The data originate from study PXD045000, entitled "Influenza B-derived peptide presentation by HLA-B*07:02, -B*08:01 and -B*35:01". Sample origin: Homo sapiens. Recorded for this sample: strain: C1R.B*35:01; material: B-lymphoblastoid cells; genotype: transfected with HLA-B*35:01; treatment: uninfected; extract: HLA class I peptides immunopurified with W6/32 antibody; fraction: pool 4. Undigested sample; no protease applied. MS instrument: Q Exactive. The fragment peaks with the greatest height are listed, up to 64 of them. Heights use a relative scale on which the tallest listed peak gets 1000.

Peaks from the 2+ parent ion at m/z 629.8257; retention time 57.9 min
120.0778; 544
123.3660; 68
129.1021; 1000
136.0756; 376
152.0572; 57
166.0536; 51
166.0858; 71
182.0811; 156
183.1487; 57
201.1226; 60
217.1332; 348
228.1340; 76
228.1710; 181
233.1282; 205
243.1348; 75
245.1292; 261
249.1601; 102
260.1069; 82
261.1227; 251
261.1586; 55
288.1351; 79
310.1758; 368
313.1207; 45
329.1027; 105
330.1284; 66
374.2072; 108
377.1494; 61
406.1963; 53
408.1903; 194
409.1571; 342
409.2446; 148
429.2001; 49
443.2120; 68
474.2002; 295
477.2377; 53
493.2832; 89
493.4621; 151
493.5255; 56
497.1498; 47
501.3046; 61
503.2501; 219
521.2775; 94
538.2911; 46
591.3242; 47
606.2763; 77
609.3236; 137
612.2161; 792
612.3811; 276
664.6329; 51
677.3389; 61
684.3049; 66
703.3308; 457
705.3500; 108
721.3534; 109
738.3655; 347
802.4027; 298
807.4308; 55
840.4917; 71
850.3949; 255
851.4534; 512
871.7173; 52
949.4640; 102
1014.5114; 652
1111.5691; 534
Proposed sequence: FPYIEAEVKY [0.99]
Modified residues: none; Monoisotopic mass: 1257.6281 Da; Error: +6.9 ppm; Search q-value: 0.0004; Protein's organism: Homo sapiens; Stretches of unproven order: none
Ion assignments:
182.0811,y1 +Y
310.1758,y2 +K
409.2446,y3 +V
538.2911,y4 +E
609.3236,y5 +A
738.3655,y6 +E
851.4534,y7 +I
1014.5114,y8 +Y
1111.5691,y9 +P
245.1292,b2 +FP
408.1903,b3 +Y
521.2775,b4 +I
721.3534,b6 +EA
850.3949,b7 +E
949.4640,b8 +V
217.1332,a2
493.2832,a4
228.1710,VK internal
233.1282,PY-CO internal
243.1348,IE internal
261.1227,PY internal
330.1284,EAE internal
374.2072,PYI internal
406.1963,YIE internal
429.2001,EAEV internal
443.2120,IEAE internal
477.2377,YIEA internal
503.2501,PYIE internal
703.3308,PYIEAE internal
120.0778,F immonium
136.0756,Y immonium